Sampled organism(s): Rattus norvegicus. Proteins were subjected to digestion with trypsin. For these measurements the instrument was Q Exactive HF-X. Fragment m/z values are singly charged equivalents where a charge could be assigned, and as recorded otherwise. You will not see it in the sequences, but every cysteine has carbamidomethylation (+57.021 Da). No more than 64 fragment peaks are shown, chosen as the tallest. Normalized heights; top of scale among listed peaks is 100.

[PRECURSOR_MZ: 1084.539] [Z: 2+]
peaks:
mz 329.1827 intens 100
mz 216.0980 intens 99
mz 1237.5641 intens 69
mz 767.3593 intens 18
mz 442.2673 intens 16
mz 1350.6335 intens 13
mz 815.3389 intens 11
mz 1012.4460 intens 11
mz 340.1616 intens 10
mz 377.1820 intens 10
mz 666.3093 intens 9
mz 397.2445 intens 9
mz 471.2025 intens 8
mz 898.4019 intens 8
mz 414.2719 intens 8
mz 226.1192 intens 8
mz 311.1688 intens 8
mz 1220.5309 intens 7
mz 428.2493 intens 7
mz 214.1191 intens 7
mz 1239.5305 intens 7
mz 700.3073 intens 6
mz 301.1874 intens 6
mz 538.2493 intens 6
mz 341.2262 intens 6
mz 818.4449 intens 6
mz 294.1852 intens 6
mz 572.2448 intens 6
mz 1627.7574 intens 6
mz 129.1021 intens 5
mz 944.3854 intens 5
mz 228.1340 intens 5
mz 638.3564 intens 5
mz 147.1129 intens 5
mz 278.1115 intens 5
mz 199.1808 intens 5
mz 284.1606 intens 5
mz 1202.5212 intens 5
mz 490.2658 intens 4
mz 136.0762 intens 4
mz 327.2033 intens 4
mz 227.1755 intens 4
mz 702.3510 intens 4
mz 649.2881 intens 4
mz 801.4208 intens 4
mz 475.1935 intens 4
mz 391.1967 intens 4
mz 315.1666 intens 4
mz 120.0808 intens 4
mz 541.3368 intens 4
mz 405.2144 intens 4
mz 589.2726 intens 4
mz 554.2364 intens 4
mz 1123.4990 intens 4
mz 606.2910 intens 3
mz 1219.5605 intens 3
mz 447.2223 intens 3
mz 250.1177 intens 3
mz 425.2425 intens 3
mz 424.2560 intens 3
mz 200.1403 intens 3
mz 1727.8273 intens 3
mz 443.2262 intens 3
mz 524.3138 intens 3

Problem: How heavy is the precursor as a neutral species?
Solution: Multiplying (m/z − 1.00728) by 2 gives a neutral mass of 2167.063 Da.

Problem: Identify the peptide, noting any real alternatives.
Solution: {"TNLIVNYLPQNMTQDEFK": 0.99}

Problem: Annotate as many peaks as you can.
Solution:
b3: 329.1827
b2: 216.0980
y10: 1237.5641
y6: 767.3593
b4: 442.2673
y11: 1350.6335
y8: 1012.4460
int PQN: 340.1616
int VNY: 377.1820
y5: 666.3093
int PQNM: 471.2025
y7: 898.4019
a4: 414.2719
int PQ: 226.1192
b3-H2O: 311.1688
y10-NH3: 1220.5309
int VN: 214.1191
int PQNMTQ: 700.3073
a3: 301.1874
y4: 538.2493
b7: 818.4449
y2: 294.1852
y13: 1627.7574
y1-H2O: 129.1021
int NL: 228.1340
b6-NH3: 638.3564
y1: 147.1129
int LI-CO: 199.1808
int IVNY: 490.2658
immonium Y: 136.0762
int IVN: 327.2033
int LI: 227.1755
y5-NH3: 649.2881
b7-NH3: 801.4208
int NYL: 391.1967
immonium F: 120.0808
b5: 541.3368
y3-H2O: 405.2144
y10-H2O: 1219.5605
b4-NH3: 425.2425
b4-H2O: 424.2560
int NL-CO: 200.1403
b15-H2O: 1727.8273
b5-NH3: 524.3138

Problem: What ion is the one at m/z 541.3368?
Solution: The identity of the m/z 541.3368 peak is b5: the first 5 residues (TNLIV), charge 1+.